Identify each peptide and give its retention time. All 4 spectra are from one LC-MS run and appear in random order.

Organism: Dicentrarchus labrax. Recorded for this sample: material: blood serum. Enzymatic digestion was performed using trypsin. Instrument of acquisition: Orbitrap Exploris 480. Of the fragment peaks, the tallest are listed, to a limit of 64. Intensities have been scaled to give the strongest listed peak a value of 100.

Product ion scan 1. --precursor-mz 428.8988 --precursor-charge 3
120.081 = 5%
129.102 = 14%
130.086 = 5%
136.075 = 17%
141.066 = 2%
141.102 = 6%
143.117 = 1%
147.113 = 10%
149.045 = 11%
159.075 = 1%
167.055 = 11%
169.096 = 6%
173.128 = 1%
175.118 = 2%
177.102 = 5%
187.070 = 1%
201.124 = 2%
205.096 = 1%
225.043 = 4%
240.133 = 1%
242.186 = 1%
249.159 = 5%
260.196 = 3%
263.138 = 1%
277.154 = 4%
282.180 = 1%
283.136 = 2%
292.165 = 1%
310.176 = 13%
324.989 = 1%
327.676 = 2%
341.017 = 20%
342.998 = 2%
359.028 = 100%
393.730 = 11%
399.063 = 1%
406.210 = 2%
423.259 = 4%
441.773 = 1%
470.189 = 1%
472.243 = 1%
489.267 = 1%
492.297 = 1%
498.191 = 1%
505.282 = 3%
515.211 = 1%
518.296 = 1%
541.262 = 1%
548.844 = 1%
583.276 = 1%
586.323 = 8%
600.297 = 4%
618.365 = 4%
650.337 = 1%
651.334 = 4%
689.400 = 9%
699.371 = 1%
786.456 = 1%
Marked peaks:
136.075,imm Y
129.102,y1-H2O
310.176,y2
147.113,y1
586.323,y4
130.086,y1-NH3
423.259,y3
600.297,b5
583.276,b5-NH3
472.243,b4
292.165,y2-H2O
242.186,b2
699.371,b6
Ranking: {"IKDDQVYIYK": 0.99}
tR = 32.1 min

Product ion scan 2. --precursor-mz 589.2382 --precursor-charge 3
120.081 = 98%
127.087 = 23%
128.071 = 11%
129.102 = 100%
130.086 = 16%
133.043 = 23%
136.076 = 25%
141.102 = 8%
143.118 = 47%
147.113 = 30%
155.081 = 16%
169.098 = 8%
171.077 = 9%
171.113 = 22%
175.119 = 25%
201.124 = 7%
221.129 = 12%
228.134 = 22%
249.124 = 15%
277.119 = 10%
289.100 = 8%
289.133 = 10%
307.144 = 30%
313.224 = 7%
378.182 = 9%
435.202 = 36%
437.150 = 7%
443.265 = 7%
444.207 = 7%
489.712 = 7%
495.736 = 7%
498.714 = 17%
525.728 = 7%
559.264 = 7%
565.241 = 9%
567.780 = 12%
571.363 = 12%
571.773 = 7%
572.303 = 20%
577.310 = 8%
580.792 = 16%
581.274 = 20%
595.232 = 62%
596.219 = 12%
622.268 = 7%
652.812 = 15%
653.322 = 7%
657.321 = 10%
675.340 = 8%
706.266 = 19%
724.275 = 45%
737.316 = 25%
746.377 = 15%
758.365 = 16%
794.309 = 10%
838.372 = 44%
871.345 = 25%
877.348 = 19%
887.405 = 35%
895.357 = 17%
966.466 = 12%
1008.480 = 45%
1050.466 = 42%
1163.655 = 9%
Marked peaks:
129.102,y1-H2O
120.081,imm F
595.232,y5
724.275,y6
435.202,y4
147.113,y1
307.144,y2
871.345,y7
133.043,imm C(cam)
877.348,b8-H2O
706.266,y6-H2O
895.357,b8
130.086,y1-NH3
794.309,b7
289.133,b2
378.182,y3
565.241,b4
622.268,b5
437.150,C[Carbamidomethyl]FE internal
Ranking: {"KC[Carbamidomethyl]FEGN[Deamidated]GTFEC[Carbamidomethyl]GAC[Carbamidomethyl]K": 0.95}
tR = 29.7 min

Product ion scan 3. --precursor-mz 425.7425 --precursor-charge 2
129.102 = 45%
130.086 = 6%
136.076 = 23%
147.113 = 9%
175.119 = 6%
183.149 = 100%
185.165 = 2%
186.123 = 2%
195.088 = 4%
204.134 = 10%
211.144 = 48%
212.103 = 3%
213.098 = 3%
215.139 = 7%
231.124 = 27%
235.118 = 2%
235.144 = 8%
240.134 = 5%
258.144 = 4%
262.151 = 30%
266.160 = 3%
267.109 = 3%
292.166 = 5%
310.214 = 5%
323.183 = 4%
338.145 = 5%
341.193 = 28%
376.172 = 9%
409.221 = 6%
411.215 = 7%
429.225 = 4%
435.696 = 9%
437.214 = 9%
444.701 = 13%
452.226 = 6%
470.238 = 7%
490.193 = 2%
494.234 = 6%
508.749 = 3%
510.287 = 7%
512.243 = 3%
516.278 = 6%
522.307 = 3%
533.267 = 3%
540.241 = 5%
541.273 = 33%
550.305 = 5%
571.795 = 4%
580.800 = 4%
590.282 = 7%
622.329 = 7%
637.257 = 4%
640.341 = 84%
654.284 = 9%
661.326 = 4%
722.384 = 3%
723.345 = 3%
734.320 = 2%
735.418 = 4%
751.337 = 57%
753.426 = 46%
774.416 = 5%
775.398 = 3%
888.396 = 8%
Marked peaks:
183.149,a2
640.341,y6
211.144,b2
753.426,y7
129.102,y1-H2O
541.273,y5
341.193,y3
204.134,y2
147.113,y1
437.214,VAEH internal
622.329,y6-H2O
470.238,y4
510.287,b5
452.226,y4-H2O
130.086,y1-NH3
338.145,AEH internal
310.214,b3
735.418,y7-H2O
195.088,HG internal
323.183,y3-H2O
267.109,EH internal
186.123,y2-H2O
Ranking: {"PLVAEHGK": 0.99}
tR = 15.2 min

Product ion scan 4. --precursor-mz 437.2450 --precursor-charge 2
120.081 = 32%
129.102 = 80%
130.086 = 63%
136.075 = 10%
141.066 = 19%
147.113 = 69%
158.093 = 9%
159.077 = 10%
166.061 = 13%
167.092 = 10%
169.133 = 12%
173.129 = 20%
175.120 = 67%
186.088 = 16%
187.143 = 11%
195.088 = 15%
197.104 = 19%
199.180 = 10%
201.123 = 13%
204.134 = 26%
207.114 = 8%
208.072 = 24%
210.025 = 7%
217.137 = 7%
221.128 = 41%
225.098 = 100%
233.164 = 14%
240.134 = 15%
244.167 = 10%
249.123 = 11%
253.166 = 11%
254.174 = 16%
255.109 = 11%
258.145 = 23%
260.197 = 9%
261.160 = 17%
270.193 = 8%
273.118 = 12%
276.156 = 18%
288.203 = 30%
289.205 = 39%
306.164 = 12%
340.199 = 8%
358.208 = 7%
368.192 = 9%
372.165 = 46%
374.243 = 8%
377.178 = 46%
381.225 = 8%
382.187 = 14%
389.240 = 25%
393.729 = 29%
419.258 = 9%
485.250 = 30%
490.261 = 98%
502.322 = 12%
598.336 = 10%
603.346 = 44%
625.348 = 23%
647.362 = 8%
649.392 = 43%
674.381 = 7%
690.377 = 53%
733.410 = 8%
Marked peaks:
225.098,b2
129.102,y1-H2O
147.113,y1
130.086,y1-NH3
372.165,b3
649.392,y5
120.081,imm F
485.250,b4
393.729,y6²⁺
389.240,y3
258.145,y2-H2O
197.104,a2
276.156,y2
502.322,y4
598.336,b5
374.243,FIL internal
Ranking: {"SHFILEK": 0.99}
tR = 26.9 min